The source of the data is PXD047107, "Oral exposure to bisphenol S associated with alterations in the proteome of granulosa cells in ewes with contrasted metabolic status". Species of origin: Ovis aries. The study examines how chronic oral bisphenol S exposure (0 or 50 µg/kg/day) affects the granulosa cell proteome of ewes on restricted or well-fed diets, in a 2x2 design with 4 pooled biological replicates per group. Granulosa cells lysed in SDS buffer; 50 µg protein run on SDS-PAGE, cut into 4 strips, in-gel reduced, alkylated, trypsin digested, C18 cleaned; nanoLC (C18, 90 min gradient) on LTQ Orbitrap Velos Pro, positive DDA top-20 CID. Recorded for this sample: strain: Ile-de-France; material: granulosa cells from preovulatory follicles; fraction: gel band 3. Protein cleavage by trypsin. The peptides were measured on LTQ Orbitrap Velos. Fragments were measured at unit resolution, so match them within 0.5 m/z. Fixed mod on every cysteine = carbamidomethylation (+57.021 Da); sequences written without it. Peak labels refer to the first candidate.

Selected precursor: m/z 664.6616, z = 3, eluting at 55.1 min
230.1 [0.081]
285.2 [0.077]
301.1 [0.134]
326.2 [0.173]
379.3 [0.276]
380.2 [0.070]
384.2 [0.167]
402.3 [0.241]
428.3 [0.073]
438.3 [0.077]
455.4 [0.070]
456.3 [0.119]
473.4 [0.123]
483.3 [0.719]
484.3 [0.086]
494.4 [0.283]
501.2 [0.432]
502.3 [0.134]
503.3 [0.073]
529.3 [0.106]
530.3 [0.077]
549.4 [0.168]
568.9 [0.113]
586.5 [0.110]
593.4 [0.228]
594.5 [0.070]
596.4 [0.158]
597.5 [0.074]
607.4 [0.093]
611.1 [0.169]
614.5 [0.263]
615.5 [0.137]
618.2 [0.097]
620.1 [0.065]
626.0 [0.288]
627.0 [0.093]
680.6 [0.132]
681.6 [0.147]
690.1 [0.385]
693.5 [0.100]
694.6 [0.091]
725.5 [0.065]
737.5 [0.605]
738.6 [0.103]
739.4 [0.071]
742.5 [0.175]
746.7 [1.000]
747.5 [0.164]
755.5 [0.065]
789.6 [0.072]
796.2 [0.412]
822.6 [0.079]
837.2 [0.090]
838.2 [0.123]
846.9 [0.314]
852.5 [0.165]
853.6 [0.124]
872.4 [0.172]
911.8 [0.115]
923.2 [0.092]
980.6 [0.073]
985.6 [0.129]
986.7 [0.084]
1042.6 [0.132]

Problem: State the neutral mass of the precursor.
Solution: Neutral mass: 1990.963 Da; formula: (m/z − 1.00728) × 3.

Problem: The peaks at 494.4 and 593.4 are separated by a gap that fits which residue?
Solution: The gap amounts to 99.0; the matching residue is valine (V) at residue mass 99.1.

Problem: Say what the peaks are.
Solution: y3 = 379.3, y4 = 494.4, y5 = 593.4, y6 = 680.6, y7 = 737.5, y8 = 852.5, y9 = 980.6, y10^2 = 568.9, y11^2 = 626.0, y12^2 = 690.1, y13^2 = 746.7, y14^2 = 796.2, b3 = 301.1, b4 = 402.3, b5 = 501.2, b6 = 614.5, b7 = 742.5, b5-H2O = 483.3, b6-H2O = 596.4, b7-NH3 = 725.5, y3 13C = 380.2, b5-H2O 13C = 484.3, b5 13C = 502.3, y5 13C = 594.5, b6-H2O 13C = 597.5, b6 13C = 615.5, y7 13C = 738.6

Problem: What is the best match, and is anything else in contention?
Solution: GGWTVIQNRQDGSVDFGR
P(correct): 0.99

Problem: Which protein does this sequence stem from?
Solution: Fibrinogen beta chain (JEQ12_007054, A0A836CUX2), residues 280 to 297; number of other genes with the same peptide: 1.